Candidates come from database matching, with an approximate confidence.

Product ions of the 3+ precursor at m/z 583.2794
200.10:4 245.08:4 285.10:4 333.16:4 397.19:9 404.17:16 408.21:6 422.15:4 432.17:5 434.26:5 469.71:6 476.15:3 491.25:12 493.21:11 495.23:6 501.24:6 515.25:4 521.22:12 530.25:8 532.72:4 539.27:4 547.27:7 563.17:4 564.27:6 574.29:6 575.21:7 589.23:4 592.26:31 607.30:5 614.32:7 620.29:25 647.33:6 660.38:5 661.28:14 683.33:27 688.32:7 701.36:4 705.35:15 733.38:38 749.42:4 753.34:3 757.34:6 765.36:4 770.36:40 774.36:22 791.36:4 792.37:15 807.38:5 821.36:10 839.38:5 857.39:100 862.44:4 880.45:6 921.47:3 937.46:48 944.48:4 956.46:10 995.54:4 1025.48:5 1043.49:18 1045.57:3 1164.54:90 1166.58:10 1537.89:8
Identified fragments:
ion	m/z
y4	408.21
y5	495.23
y7	683.33
y8	770.36
y9	857.39
y10	956.46
y11	1043.49
b4	521.22
b5	592.26
b6	705.35
b7	792.37
b11	1166.58
y6-H2O	564.27
y7-H2O²⁺	333.16
y8-NH3	753.34
y9-H2O	839.38
y11-H2O	1025.48
b6-NH3	688.32
b7-H2O	774.36
C[Carbamidomethyl]NF internal	422.15
Top hit: VC[Carbamidomethyl]NFAISVSSTSSSSSK
How sure: confident
Mods: carbamidomethylation on C2
Error: +4.0 ppm
Share of listed intensity explained: 44%
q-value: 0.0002
Measured neutral mass: 1746.816 Da
Order taken from the database: V1-F4, S14-K17

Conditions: This one is from Phytophthora nicotianae. Recorded for this sample: material: zoospore flagella membrane fraction; time: zoospore stage; medium: V8 liquid medium, then 2% water agar for 7 days, zoospores released in water; extract: membrane-enriched (Mem-PER), SDS-PAGE gel band in-gel tryptic digest. Proteins were cut into peptides with trypsin. Acquisition was done on timsTOF Pro.